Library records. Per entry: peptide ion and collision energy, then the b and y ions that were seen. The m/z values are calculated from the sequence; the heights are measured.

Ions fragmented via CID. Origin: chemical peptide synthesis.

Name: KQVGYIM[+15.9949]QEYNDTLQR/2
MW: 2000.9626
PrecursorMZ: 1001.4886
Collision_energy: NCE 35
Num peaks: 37
303.1775 5 y2
356.2292 5 b3
413.2507 4 b4
416.2616 8 y3
517.3093 69 y4
547.2710 3 b9++
576.3140 13 b5
632.3362 20 y5
657.2932 7 y10++
685.8241 4 b11++
689.3981 32 b6
743.3376 8 b12++
746.3792 28 y6
793.8614 5 b13++
795.3669 6 y12++
836.4335 10 b7
850.4034 2 b14++
873.4118 44 y14++
909.4424 65 y7
914.4327 8 b15++
937.4411 100 y15++
964.4921 10 b8
1038.4851 26 y8
1093.5347 21 b9
1166.5437 25 y9
1256.5980 6 b10
1313.5791 58 y10
1370.6409 6 b11
1426.6631 21 y11
1485.6678 42 b12
1586.7156 2 b13
1589.7264 10 y12
1646.7479 32 y13
1699.7996 3 b14
1745.8163 24 y14
1827.8582 6 b15
1873.8749 4 y15

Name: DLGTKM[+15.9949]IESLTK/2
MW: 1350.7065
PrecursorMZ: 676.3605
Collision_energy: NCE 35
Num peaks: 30
229.1183 3 b2
248.1605 7 y2
286.1397 2 b3
361.2445 2 y3
387.1874 6 b4
388.2046 2 b7++
419.2230 1 y7++
448.2766 22 y4
452.7259 1 b8++
483.2704 6 y8++
496.2419 1 b9++
515.2824 2 b5
533.7943 8 y9++
552.7839 1 b10++
562.3050 39 y10++
577.3192 10 y5
603.3077 5 b11++
618.8470 100 y11++
662.3178 5 b6
690.4033 7 y6
775.4019 4 b7
837.4387 21 y7
904.4445 12 b8
965.5336 9 y8
991.4765 4 b9
1066.5813 2 y9
1104.5605 7 b10
1123.6028 6 y10
1205.6083 6 b11
1236.6868 1 y11

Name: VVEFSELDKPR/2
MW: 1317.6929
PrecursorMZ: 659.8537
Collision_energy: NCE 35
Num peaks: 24
199.1441 10 b2
272.1717 24 y2
328.1867 14 b3
379.2138 1 y6++
400.2667 85 y3
422.7298 3 y7++
475.2551 10 b4
496.2640 41 y8++
515.2936 29 y4
524.2715 1 b9++
560.7853 100 y9++
562.2871 3 b5
610.3195 38 y10++
628.3777 39 y5
691.3297 8 b6
757.4203 23 y6
804.4138 10 b7
844.4523 64 y7
919.4407 29 b8
991.5208 43 y8
1047.5356 5 b9
1120.5634 50 y9
1144.5885 3 b10
1219.6317 1 y10

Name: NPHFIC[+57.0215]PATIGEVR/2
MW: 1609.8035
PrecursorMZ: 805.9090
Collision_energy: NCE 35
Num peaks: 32
274.1874 1 y2
349.1619 1 b3
373.2138 1 y7++
403.2299 1 y3
421.7402 1 y8++
460.2514 1 y4
469.2211 1 b8++
496.2303 1 b4
519.7449 1 b9++
558.2975 1 y10++
573.3355 1 y5
576.2869 1 b10++
609.3143 1 b5
631.8317 1 y11++
669.3190 1 b12++
674.3832 1 y6
700.3612 100 y12++
718.8532 1 b13++
745.4203 1 y7
748.8876 2 y13++
769.3450 1 b6
842.4730 3 y8
866.3978 1 b7
937.4349 1 b8
1002.5037 4 y9
1038.4825 1 b9
1115.5878 5 y10
1151.5667 1 b10
1262.6561 3 y11
1337.6307 1 b12
1399.7151 1 y12
1436.6991 1 b13